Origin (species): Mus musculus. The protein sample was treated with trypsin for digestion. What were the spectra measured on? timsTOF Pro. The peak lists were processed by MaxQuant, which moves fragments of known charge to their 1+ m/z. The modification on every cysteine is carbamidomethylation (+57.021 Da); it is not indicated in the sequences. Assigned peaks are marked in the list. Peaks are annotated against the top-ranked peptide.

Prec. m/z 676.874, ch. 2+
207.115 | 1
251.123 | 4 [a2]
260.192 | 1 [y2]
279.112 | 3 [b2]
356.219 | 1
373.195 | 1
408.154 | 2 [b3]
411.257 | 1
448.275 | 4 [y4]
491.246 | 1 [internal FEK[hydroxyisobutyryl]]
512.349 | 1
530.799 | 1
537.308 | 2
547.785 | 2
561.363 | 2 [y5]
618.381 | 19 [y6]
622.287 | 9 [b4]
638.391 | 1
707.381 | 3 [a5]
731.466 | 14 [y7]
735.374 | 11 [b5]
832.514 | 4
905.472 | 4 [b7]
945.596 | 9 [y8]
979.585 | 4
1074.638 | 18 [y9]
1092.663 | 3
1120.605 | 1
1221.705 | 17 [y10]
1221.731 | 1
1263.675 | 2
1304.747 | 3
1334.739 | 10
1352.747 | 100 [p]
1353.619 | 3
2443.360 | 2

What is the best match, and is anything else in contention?
MFEK[hydroxyisobutyryl]LGISTIK [90%]

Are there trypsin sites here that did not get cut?
No missed sites.